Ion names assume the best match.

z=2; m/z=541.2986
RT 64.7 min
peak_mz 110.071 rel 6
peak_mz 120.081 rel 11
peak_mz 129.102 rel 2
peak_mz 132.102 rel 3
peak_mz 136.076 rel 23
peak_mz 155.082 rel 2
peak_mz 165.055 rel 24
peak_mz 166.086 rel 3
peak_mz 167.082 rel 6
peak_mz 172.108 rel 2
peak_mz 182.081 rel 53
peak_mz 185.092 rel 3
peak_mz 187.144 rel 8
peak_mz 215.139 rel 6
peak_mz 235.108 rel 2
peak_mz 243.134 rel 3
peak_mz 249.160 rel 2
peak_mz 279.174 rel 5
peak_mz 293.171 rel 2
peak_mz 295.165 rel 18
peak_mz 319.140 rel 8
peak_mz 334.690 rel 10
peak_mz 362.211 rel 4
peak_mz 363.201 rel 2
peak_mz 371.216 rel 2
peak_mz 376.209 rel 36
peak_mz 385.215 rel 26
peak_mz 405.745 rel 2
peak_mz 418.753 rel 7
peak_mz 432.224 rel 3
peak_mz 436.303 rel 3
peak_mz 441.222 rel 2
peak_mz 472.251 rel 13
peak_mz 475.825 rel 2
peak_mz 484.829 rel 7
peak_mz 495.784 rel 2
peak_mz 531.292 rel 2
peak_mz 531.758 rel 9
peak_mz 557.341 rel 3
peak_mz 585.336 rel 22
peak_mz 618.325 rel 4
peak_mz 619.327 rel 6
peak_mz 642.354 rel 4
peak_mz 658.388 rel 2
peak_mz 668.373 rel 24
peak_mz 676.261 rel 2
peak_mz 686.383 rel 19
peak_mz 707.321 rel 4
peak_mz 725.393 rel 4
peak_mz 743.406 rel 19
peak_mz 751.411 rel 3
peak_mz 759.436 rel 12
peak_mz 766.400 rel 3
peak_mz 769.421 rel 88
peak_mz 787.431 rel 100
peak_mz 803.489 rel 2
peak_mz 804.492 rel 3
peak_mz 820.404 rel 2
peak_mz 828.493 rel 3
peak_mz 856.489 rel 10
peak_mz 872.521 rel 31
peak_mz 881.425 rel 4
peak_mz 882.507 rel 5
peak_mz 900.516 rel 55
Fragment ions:
* 182.081 = y1+ +Y
* 295.165 = y2+ +L
* 472.251 = b4+
* 585.336 = b5+ +L
* 293.171 = b5++
* 686.383 = b6+ +T
* 787.431 = b7+ +T
* 900.516 = b8+ +L
* 668.373 = b6-H2O+
* 334.690 = b6-H2O++
* 769.421 = b7-H2O+
* 882.507 = b8-H2O+
* 557.341 = a5+
* 658.388 = a6+
* 759.436 = a7+
* 872.521 = a8+
* 187.144 = int(LT-CO)
* 215.139 = int(LT)
* 136.076 = immonium Y
Putative peptide: RLDSLTTLY
Reliability: firm
PTMs: none
Mass error: +1.0 ppm
Intensity explained: 65%
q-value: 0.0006
Protein match: Leucine-rich repeat protein SHOC-2 (SHOC2, Q9UQ13)
Location: 190-198
Protein's organism: Homo sapiens
Observed mass: 1080.583 Da

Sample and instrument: Sample species: Homo sapiens. Which protease was used? None; the peptides were measured undigested. Fragmentation by HCD; spectra measured on Orbitrap Fusion Lumos.